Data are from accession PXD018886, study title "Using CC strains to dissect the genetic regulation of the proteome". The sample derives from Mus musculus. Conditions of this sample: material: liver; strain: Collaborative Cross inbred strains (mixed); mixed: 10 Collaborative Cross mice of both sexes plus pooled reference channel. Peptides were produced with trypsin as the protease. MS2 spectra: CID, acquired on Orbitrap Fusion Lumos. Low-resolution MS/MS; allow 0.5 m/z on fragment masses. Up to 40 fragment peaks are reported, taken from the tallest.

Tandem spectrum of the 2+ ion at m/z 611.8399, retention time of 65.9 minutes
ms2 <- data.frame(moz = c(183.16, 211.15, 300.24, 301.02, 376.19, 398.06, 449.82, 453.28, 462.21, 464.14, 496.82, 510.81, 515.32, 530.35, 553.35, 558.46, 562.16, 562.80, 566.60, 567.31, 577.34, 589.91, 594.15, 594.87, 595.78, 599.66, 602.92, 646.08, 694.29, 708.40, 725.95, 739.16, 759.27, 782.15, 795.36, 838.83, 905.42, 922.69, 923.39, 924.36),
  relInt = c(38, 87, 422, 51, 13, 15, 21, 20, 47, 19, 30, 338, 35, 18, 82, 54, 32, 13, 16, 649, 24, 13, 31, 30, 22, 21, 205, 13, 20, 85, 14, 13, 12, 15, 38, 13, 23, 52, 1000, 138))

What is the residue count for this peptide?
9 amino acid residues.

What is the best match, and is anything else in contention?
(+229.16)-AYLMSQPLA 99%

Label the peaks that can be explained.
[(923.39, "b6"), (300.24, "y3"), (602.92, "prec-H2O++"), (924.36, "b6 isotope"), (708.40, "b4"), (795.36, "b5"), (515.32, "y5"), (577.34, "b3")]

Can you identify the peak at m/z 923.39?
Peak m/z 923.39 -> b6: the first 6 residues (AYLMSQ), charge 1+.

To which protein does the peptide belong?
Betaine--homocysteine S-methyltransferase 1 (Bhmt, O35490), residues 242 to 250.